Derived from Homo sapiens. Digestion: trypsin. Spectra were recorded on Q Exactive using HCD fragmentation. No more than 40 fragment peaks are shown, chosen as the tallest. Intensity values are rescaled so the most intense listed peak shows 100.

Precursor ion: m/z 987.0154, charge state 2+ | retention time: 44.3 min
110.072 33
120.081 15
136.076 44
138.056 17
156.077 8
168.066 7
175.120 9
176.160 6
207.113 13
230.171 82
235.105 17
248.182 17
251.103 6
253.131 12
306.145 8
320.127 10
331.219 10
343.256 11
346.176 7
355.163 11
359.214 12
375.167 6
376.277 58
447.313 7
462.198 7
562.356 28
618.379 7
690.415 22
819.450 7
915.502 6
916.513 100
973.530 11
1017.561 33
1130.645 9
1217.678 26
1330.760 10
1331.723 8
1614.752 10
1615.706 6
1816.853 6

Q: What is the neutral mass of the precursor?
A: The m/z less the proton mass (1.00728), all multiplied by 2, is 1972.016 Da.

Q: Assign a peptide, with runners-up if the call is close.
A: YAASSYLSLTPEQWK(tmt), probability 99%

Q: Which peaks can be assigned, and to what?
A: 136.076 -> imm Y, 207.113 -> a2, 230.171 -> tag ion, 235.105 -> b2, 251.103 -> int. SY, 306.145 -> b3, 355.163 -> int. PEQ, 375.167 -> b4-H2O, 376.277 -> y1, 462.198 -> b5-H2O, 562.356 -> y2, 690.415 -> y3, 819.450 -> y4, 916.513 -> y5, 1017.561 -> y6, 1130.645 -> y7, 1217.678 -> y8, 1330.760 -> y9

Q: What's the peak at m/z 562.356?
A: For m/z 562.356, the assignment is y2: the last 2 residues (WK), charge 1+.

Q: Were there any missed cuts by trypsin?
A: No, none.

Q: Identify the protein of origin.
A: Immunoglobulin lambda-1 light chain (P0DOX8), residues 176 to 190 (not unique: other genes encoding it, 6).

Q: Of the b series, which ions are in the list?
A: b2 and b3.